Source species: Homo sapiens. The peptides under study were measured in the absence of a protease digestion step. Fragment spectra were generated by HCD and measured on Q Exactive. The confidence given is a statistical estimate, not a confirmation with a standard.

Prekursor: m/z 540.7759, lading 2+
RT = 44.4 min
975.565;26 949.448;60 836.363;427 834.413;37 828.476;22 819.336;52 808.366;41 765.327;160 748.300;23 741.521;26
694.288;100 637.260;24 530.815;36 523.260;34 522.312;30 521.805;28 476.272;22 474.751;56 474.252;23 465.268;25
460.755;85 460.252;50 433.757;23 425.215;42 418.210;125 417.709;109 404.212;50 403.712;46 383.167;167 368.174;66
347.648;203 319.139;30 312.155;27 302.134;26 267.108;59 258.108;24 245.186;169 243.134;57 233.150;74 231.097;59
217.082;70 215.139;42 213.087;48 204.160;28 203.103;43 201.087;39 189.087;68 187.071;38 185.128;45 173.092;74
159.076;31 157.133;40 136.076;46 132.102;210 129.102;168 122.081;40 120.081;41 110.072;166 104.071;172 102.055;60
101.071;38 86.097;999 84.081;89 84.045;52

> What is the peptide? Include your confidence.
1. HEQNQGAALL - 99%

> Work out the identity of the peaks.
84.05 is Imm-E-H2O, 86.10 is Imm-L/I, 101.07 is Imm-Q, 102.06 is Imm-E, 110.07 is Imm-H, 132.10 is y(1), 157.13 is internal-AL-CO, 185.13 is internal-AL, 245.19 is y(2), 258.11 is internal-EQ, 267.11 is b(2), 319.14 is b(5)^2, 347.65 is b(6)^2, 383.17 is b(7)^2, 694.29 is b(6), 748.30 is b(7)-NH3, 765.33 is b(7), 808.37 is a(8), 819.34 is b(8)-NH3, 836.36 is b(8), 949.45 is b(9)

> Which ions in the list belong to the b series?
b2, b5, b6, b7, b8 and b9.

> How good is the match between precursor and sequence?
A theoretical m/z of 540.7753 puts the error at +1.2 ppm.

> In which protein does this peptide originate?
HLA class II histocompatibility antigen, DM alpha chain (HLA-DMA, P28067), residues 3 to 12.

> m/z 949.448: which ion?
The peak at m/z 949.448 comes from b(9), that is, the first 9 residues (HEQNQGAAL), charge 1+.